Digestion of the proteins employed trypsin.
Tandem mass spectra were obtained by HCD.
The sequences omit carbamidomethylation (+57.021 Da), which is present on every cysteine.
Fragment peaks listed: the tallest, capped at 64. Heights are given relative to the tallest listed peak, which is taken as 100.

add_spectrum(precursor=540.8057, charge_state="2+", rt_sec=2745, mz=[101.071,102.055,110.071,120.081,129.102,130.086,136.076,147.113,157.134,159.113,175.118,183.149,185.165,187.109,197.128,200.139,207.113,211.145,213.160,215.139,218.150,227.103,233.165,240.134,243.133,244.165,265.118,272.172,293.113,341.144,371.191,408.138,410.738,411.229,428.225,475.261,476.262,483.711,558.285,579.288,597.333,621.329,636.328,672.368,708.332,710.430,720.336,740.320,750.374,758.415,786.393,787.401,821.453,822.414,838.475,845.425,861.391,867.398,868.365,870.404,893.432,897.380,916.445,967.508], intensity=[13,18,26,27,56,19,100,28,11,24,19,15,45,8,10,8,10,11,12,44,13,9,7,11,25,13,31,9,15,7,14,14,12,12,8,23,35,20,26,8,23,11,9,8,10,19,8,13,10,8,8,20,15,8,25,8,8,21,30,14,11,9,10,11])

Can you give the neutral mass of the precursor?
Neutral mass = 2 × (m/z − 1.00728) = 1079.597 Da.

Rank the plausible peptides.
LEQLHELAK 0.99

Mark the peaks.
101.071 = immonium Q, 102.055 = immonium E, 110.071 = immonium H, 129.102 = y1-H2O, 130.086 = y1-NH3, 147.113 = y1, 200.139 = y2-H2O, 215.139 = a2, 218.150 = y2, 243.133 = b2, 371.191 = b3, 410.738 = y7-H2O^2+, 411.229 = y7-NH3^2+, 475.261 = y8-H2O^2+, 597.333 = y5, 621.329 = b5, 750.374 = b6, 821.453 = y7-NH3, 838.475 = y7, 967.508 = y8